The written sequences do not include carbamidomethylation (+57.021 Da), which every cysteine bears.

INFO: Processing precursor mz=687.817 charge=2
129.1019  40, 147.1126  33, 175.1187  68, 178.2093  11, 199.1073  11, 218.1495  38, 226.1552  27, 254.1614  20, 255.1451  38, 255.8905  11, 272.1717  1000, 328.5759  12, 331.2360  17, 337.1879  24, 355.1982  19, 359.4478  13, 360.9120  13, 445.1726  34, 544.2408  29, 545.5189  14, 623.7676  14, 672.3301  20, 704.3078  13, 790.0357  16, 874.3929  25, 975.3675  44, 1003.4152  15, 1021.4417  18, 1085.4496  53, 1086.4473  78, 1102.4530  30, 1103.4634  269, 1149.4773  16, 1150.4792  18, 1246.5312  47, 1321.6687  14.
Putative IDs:
- KPEW[Dioxidation]VSDNDPR: fairly high, 85%
Modified residues: dioxidation on W4; Chemical formula: C58H87N17O22; Theoretical neutral mass: 1373.6212 Da; Protein match: Uncharacterized protein (Fjoh_2059, A5FI83); Residues: 2181-2191
Annotated peaks:
y1	175.1187
y2	272.1717
y9	1149.4773
y10	1246.5312
y10^2	623.7676
b2	226.1552
b3	355.1982
b5	672.3301
b7	874.3929
b9	1103.4634
y2-H2O	254.1614
y2-NH3	255.1451
y8-NH3	1003.4152
b3-H2O	337.1879
b9-H2O	1085.4496
internal PEW[Dioxidation]	445.1726
internal PEW[Dioxidation]V	544.2408
y9 iso1	1150.4792

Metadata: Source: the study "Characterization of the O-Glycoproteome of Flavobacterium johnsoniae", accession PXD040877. Organism of origin: Flavobacterium johnsoniae UW101. Cells fractionated into membrane, soluble and culture fluid; SDS-PAGE, 12 gel bands excised, in-gel trypsin digestion; label-free LC-MS/MS on Orbitrap Fusion Lumos. Sample conditions: strain: UW101; extract: SDS-PAGE gel bands, trypsin digest. The digestion used trypsin. The peptides were measured on Orbitrap Fusion Lumos.